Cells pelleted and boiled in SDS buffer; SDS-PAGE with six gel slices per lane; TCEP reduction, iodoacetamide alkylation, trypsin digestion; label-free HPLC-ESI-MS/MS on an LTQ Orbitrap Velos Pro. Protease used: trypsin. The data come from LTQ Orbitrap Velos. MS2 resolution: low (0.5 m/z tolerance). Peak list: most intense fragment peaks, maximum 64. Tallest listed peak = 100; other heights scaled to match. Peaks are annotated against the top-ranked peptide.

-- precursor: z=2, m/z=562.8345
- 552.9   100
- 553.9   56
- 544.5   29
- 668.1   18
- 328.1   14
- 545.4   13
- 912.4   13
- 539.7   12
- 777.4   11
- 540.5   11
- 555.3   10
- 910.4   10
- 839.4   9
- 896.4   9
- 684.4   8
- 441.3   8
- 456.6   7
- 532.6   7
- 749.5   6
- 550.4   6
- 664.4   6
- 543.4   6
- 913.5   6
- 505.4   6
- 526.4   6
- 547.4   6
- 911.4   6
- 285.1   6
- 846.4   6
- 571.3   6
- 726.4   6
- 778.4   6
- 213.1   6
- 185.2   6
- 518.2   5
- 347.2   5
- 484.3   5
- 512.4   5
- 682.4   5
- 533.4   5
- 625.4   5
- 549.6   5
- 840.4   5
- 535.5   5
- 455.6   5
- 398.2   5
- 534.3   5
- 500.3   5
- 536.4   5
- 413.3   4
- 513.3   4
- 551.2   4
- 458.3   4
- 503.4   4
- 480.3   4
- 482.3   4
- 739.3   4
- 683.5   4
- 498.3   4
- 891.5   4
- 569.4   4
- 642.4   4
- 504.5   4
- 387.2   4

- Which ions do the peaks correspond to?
  347.2 y3 +ISK; 500.3 y4 +H[+15.9949]; 571.3 y5 +A; 684.4 y6 +I; 912.4 y8 +DL; 213.1 b2 +VL; 328.1 b3 +D; 441.3 b4 +L; 625.4 b6 +IA; 778.4 b7 +H[+15.9949]; 891.5 b8 +I; 185.2 a2; 413.3 a4; 913.5 y8 13C

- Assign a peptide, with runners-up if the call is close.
  VLDLIAH[+15.9949]ISK - 0.90

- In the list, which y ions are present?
  y3, y4, y5, y6 and y8.

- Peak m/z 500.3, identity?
  The peak at m/z 500.3 is the ion y4, which here means the last 4 residues (HISK), charge 1+.

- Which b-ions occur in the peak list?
  b2, b3, b4, b6, b7 and b8.

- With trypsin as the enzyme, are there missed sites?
  None.